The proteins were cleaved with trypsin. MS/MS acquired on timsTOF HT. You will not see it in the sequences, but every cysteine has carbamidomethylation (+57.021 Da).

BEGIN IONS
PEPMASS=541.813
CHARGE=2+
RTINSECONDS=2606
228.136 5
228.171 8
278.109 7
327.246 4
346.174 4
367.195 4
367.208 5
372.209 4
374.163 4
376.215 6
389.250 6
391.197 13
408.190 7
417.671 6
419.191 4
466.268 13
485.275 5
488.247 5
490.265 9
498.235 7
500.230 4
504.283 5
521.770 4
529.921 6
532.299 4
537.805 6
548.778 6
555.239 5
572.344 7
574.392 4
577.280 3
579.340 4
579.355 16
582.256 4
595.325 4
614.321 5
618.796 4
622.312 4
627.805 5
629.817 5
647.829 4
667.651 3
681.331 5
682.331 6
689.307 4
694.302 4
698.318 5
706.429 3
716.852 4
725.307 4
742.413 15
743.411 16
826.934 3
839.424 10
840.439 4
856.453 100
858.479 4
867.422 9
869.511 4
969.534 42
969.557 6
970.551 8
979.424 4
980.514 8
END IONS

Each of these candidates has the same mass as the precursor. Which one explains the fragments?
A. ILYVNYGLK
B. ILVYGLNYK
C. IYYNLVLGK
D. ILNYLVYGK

Option D.

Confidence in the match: 0.99
Fragment assignments: 228.136 is LN internal | 367.195 is y3 | 391.197 is LNY internal | 466.268 is y4 | 485.275 is y8 2+ | 490.265 is NYLV internal | 504.283 is b4 | 579.355 is y5 | 742.413 is y6 | 839.424 is y7-NH3 | 856.453 is y7 | 969.534 is y8